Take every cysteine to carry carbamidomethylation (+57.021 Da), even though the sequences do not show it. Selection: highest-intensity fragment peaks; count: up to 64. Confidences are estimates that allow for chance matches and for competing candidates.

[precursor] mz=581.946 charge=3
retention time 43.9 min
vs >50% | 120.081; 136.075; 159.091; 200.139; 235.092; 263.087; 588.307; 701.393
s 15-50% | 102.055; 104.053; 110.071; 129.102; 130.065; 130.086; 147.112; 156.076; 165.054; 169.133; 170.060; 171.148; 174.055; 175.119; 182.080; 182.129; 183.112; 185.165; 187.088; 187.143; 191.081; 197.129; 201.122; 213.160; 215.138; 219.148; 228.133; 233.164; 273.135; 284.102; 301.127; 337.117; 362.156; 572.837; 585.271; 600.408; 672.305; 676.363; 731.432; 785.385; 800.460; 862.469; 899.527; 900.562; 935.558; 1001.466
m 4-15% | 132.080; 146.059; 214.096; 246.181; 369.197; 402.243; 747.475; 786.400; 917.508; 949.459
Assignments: y1 (175.12), y3 (369.20), y5 (585.27), y6 (672.31), y7 (785.39), y9 (1001.47), b2 (301.13), b2-NH3 (284.10), a2 (273.14), Imm-E (102.06), Imm-H (110.07), Imm-W (159.09)
Call: WNVETLTDLSSEGHR
Probability correct: 99%
Share of listed intensity explained: 19%; Bond coverage: 7 of 14; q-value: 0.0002; Measured neutral mass: 1742.816 Da; Residues whose order the peaks leave open: W1-N2, V3-L6, T7-D8, S11-E12, G13-H14
Likely interfering peptide: MMVVLGELGGR, charge 2, m/z 581.31; its peaks: b2 (263.09), b3 (362.16), y4 (402.24), y6 (588.31), y7 (701.39), y8 (800.46), y9 (899.53)

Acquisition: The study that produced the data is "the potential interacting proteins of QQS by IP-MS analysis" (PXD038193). The sample analysed here came from Arabidopsis thaliana. Proteolysis: trypsin. Instrument and fragmentation method: LTQ, HCD.